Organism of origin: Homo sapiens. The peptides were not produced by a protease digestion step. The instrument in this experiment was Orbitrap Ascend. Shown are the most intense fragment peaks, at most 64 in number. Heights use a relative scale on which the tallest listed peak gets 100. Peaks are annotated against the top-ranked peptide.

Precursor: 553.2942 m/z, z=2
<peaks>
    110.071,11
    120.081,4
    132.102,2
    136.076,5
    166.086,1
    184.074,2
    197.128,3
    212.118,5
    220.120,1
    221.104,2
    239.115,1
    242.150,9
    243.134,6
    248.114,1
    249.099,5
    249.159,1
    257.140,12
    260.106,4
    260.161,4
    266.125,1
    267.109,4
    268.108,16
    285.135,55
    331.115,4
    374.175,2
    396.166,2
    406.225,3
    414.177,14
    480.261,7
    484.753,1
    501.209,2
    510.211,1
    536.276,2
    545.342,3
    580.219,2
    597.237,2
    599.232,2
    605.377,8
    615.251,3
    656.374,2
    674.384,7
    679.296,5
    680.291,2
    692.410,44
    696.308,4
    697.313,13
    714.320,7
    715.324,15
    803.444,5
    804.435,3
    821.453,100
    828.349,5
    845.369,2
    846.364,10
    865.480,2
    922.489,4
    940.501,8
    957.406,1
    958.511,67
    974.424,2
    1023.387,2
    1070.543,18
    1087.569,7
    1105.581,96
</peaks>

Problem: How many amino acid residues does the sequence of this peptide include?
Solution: Residue count: 9.

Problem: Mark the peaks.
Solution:
| m/z | ion |
|---|---|
| 166.086 | y1 |
| 605.377 | y5 |
| 692.410 | y6 |
| 821.453 | y7 |
| 958.511 | y8 |
| 285.135 | b2 |
| 414.177 | b3 |
| 501.209 | b4 |
| 940.501 | b8 |
| 803.444 | y7-H2O |
| 396.166 | b3-H2O |
| 922.489 | b8-H2O |
| 257.140 | a2 |
| 1105.581 | parent |
| 239.115 | internal HE-CO |
| 249.099 | internal HE-H2O |
| 267.109 | internal HE |
| 110.071 | H immonium |
| 120.081 | F immonium |

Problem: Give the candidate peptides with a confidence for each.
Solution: FHESGLLRF
Chance of being right: 99%

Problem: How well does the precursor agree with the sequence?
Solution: From the calculated m/z, 553.2931, an error of +2.0 ppm follows.

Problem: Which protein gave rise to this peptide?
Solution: Beta-sarcoglycan (SGCB, Q16585), residues 102 to 110.

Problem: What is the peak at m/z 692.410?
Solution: That's y6 at m/z 692.410, in other words the last 6 residues (SGLLRF), charge 1+.